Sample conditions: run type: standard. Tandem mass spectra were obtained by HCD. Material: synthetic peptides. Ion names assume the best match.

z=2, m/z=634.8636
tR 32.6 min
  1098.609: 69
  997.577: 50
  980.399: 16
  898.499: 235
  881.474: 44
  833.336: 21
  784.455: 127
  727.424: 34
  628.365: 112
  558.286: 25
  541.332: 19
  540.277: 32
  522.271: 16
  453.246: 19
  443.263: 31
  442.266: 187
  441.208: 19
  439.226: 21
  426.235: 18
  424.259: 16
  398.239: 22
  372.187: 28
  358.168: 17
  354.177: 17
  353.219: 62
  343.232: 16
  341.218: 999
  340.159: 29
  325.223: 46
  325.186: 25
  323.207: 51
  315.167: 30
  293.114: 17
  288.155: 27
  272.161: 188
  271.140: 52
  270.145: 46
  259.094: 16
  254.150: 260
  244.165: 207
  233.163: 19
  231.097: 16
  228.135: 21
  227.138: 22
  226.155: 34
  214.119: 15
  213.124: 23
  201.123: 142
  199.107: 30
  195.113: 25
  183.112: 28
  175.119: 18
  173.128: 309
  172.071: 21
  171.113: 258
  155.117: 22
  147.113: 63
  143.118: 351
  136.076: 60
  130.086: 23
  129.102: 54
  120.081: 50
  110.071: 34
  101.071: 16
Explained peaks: 147.113 [y1 +K]; 244.165 [y2 +P]; 341.218 [y3 +P]; 442.266 [y4 +T]; 541.332 [y5 +V]; 628.365 [y6 +S]; 784.455 [y8 +GV]; 898.499 [y9 +N]; 997.577 [y10 +V]; 1098.609 [y11 +T]; 171.113 [b2 +AV]; 272.161 [b3 +T]; 129.102 [y1-H2O]; 130.086 [y1-NH3]; 226.155 [y2-H2O]; 227.138 [y2-NH3]; 323.207 [y3-H2O]; 424.259 [y4-H2O]; 881.474 [y9-NH3]; 254.150 [b3-H2O]; 353.219 [b4-H2O]; 143.118 [a2]; 172.071 [NG internal]; 173.128 [VT-CO internal]; 183.112 [VT-H2O internal]; 195.113 [PP internal]; 199.107 [TP internal]; 201.123 [VT internal]; 214.119 [VN internal]; 270.145 [SVT-H2O internal]; 271.140 [VNG internal]; 288.155 [SVT internal]; 315.167 [TVN internal]; 372.187 [TVNG internal]
Peptide call: AVTVNGVSVTPPK
Confidence: very strong
Mods: none; Molecular formula: C56H97N15O18; Explained intensity: 85%